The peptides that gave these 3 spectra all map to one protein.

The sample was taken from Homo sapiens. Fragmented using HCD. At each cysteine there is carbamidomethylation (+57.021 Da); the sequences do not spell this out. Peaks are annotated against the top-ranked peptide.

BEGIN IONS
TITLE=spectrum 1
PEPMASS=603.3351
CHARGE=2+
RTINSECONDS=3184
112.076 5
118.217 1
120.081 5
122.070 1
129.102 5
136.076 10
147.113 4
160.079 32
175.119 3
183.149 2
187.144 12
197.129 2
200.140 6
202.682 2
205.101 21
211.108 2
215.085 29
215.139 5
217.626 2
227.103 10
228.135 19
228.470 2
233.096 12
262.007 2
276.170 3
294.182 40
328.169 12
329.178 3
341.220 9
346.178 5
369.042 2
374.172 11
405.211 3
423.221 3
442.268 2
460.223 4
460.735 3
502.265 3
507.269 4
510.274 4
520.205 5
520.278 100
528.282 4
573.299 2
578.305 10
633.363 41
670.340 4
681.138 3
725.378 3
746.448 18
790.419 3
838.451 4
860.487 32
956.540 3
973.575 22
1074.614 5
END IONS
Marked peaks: 520.278 y4 | 633.363 y5 | 294.182 y2 | 860.487 y7 | 215.085 b2-18 | 973.575 y8 | 205.101 a2 | 228.135 LN internal | 746.448 y6 | 233.096 b2 | 328.169 b3-18 | 187.144 TL-28 internal | 374.172 PEF internal | 227.103 PE internal | 341.220 LNI internal | 200.140 LN-28 internal | 215.139 TL internal | 1074.614 y9 | 120.081 immonium F | 129.102 y1-18 | 346.178 b3 | 147.113 y1 | 460.223 b4 | 956.540 y8-17 | 276.170 y2-18 | 502.265 y4-18 | 423.221 y3 | 405.211 y3-18 | 573.299 b5 | 442.268 TLNI internal | 197.129 TL-18 internal
Sequence: MTLNILPEFK
Match confidence: very high
Runners-up: none

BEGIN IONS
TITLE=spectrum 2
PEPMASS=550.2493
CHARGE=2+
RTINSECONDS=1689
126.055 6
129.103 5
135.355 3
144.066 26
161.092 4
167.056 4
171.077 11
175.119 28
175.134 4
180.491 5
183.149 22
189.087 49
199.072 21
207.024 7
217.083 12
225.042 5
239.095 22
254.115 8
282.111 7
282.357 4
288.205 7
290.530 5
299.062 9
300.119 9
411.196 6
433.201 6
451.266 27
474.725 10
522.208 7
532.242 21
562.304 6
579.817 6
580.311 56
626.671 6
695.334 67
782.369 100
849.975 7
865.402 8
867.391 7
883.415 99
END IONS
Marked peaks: 782.369 y6 | 883.415 y7 | 695.334 y5 | 580.311 y4 | 189.087 a2 | 175.119 y1 | 451.266 y3 | 199.072 b2-18 | 217.083 b2 | 300.119 b3-18 | 865.402 y7-18 | 288.205 y2 | 562.304 y4-18 | 433.201 y7-18(2+)
Sequence: DTTSDEYLR
Match confidence: very high
Runners-up: none

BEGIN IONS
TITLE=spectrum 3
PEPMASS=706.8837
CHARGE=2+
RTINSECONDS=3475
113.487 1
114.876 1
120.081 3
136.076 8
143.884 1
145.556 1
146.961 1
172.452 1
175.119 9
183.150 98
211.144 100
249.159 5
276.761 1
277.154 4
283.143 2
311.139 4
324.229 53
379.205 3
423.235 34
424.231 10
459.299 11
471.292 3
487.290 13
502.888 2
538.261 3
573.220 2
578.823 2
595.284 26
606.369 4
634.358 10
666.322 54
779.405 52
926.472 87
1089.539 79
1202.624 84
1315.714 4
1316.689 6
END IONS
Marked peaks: 211.144 b2 | 183.150 a2 | 926.472 y8 | 1202.624 y10 | 1089.539 y9 | 666.322 y6 | 324.229 b3 | 779.405 y7 | 423.235 y3 | 595.284 y5 | 487.290 b4 | 459.299 a4 | 634.358 b5 | 175.119 y1 | 136.076 immonium Y | 249.159 LY-28 internal | 1315.714 y11 | 277.154 LY internal | 606.369 a5 | 311.139 YF internal | 120.081 immonium F | 538.261 y4 | 283.143 YF-28 internal
Sequence: PILYFLAGDTFR
Match confidence: very high
Runners-up: none

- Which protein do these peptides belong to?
  P2Y purinoceptor 1 (P2RY1, P47900).

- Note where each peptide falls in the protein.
  DTTSDEYLR (204-212), PILYFLAGDTFR (321-332), MTLNILPEFK (357-366).

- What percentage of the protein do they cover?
  The peptides include 31 of the 373 residues of the protein (8%).